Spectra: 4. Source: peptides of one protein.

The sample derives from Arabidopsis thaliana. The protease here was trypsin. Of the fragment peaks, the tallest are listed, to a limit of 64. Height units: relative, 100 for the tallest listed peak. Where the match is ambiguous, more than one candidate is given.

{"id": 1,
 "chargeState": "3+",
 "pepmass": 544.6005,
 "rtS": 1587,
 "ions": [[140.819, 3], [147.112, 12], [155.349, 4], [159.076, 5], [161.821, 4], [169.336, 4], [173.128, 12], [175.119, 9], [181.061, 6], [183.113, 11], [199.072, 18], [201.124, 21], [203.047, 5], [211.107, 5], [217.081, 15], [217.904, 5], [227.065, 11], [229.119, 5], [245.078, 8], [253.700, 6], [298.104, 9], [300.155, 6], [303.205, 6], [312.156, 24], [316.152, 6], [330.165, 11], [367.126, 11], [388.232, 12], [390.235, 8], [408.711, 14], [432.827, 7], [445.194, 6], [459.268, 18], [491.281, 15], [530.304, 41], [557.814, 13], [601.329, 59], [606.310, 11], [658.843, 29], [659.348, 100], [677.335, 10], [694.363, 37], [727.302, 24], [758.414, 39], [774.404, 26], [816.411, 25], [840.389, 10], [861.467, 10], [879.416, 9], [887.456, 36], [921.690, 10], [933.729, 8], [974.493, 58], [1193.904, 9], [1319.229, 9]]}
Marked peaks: y1 +K 147.112; y3 +GV 303.205; y4 +S 390.235; y5 +T 491.281; y6 +D 606.310; y8 +PA 774.404; y11^2 +ARL 557.814; y12^2 +S 601.329; y13^2 +D 658.843; y14^2 +A 694.363; b2 +ED 245.078; b2-18 227.065; b3-18 298.104; b7-18 727.302; b8-18 840.389; a2 217.081; internal-SA 159.076
What it could be:
  EDADSARLPADTSGVK (confidence 99%)

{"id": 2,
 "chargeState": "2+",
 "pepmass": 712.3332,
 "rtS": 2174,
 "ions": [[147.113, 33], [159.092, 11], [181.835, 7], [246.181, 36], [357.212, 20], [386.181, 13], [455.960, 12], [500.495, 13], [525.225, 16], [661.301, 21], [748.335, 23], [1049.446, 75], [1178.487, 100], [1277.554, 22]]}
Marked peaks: y1 +K 147.113; y2 +V 246.181; b4 386.181; b6 +QF 661.301; b7 +S 748.335; b9 +WD 1049.446; b9^2 525.225; b10 +E 1178.487; b11 +V 1277.554; y3-18 357.212; W immonium 159.092
What it could be:
  GGRDQFSWDEVK (confidence 99%)

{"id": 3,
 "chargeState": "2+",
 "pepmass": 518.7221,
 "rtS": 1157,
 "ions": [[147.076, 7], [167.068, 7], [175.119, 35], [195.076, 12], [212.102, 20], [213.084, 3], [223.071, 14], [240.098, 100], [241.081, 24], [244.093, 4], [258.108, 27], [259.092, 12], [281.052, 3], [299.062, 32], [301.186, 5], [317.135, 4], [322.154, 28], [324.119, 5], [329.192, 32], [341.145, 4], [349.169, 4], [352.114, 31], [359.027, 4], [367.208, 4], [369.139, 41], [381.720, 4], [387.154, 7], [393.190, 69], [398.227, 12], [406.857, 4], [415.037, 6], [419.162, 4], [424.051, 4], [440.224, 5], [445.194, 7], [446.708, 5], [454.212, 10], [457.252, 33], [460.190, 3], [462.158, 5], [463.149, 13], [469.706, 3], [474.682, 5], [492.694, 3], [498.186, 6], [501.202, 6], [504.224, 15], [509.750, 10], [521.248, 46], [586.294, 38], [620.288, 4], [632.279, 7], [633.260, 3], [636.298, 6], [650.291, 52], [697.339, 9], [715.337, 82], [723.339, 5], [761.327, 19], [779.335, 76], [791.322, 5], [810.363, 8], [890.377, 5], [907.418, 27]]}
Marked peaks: y1 +R 175.119; y2 +M[Oxidation] 322.154; y3 +A 393.190; y4 +Q 521.248; y5 +E 650.291; y6 +E 779.335; b2 +EQ 258.108; b3 +E 387.154; y3-64 329.192; y4-64 457.252; y4-17 504.224; y5-64 586.294; y5-18 632.279; y5-17 633.260; y5-17^2 317.135; y6-64 715.337; y6-18 761.327; y7-18^2 445.194; b2-18 240.098; b2-17 241.081; b3-18 369.139; b4-18 498.186; internal-EE 259.092
What it could be:
  EQEEQAM[Oxidation]R (confidence 99%)

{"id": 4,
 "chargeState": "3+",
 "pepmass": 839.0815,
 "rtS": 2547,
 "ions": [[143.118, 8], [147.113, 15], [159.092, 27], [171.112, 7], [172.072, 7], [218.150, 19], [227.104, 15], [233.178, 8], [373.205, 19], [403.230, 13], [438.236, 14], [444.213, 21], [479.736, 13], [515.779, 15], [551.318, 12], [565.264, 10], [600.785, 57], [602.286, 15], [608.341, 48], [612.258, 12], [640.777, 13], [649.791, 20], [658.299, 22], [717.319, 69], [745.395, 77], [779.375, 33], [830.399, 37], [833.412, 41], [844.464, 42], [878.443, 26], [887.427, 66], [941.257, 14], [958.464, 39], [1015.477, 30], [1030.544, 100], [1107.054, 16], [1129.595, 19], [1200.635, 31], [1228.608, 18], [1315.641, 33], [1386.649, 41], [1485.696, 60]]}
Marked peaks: y1 +K 147.113; y2 +A 218.150; y4 +GY 438.236; y5 +L 551.318; y6 +G 608.341; y7 +H 745.395; y7^2 373.205; y8 +V 844.464; y9 +W 1030.544; y9^2 515.779; y10 +V 1129.595; y11 +A 1200.635; b6 602.286; b7 +D 717.319; b8 +L 830.399; b9 +G 887.427; b9^2 444.213; b10 +A 958.464; b10^2 479.736; b11 +G 1015.477; b12^2 +N 565.264; b13^2 +A 600.785; b14^2 +D 658.299; b15 +A 1386.649; b16 +V 1485.696; b14-17^2 649.791; parent-17^3 833.412; internal-LG-28 143.118; internal-LG 171.112; internal-GN 172.072; W immonium 159.092
What it could be:
  RGSTAEDLGAGNADAVWVHGLGYAK (confidence 99%)

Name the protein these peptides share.
(thale cress) hypothetical protein (At3g52220, A0A384L4L6).

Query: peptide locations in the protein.
GGRDQFSWDEVK (11-22), EQEEQAMR (74-81), RGSTAEDLGAGNADAVWVHGLGYAK (110-134), EDADSARLPADTSGVK (151-166).

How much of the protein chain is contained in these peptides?
Sequence coverage is 26% (61 of 237 residues).